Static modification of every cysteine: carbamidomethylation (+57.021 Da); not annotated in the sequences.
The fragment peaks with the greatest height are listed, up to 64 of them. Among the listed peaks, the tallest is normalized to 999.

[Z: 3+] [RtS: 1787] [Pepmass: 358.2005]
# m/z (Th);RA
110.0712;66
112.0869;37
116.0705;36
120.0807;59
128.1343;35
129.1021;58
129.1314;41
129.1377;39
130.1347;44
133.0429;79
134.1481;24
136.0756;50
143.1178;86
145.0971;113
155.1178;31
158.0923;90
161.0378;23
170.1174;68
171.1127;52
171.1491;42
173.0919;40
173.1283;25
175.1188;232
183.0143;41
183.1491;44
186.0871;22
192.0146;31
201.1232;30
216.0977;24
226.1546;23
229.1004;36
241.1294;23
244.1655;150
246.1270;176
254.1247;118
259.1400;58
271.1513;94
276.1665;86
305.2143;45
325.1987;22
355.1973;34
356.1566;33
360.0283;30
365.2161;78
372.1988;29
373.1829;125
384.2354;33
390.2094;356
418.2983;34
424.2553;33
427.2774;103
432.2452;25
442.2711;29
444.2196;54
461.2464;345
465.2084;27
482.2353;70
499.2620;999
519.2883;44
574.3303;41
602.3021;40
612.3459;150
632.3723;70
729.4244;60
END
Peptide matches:
1. NRIDIANTR, 0.99
Calculated monoisotopic mass: 1071.5785 Da | From protein: Synaptosomal-associated protein 23 (Snap23, O09044) | Position in protein: 195-203 | Taxon: Mus musculus | Measured neutral mass: 1071.580 Da
Fragment matches:
- y1 +R, 175.1188
- y2 +T, 276.1665
- y3 +N, 390.2094
- y4 +A, 461.2464
- y5 +I, 574.3303
- b2 +NR, 271.1513
- b3 +I, 384.2354
- b4 +D, 499.2620
- b5 +I, 612.3459
- y1-NH3, 158.0923
- y2-NH3, 259.1400
- y3-H2O, 372.1988
- y3-NH3, 373.1829
- y4-NH3, 444.2196
- b2-NH3, 254.1247
- b4-NH3, 482.2353
- b4-H2O²⁺, 241.1294
- internal AN, 186.0871
- internal NT, 216.0977
- imm(R-NH3), 112.0869

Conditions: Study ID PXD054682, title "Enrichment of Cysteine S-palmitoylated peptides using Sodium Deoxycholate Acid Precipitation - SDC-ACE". The study covers Acyrthosiphon pisum and Mus musculus. Sample conditions: material: tissue membrane protein fraction (pooled TMT mix of six tissues); tmt channels: kidney, heart, brain, liver, brown adipose tissue, white adipose tissue (2 replicates each), tissue mixture; extract: SDC-ACE enriched de-palmitoylated peptides; method: TMTpro labelling, high pH RP fractionation, Orbitrap Exploris 480, HCD; fraction: high pH fraction 01. Enzymatic digestion was performed using trypsin. The fragments were produced by HCD.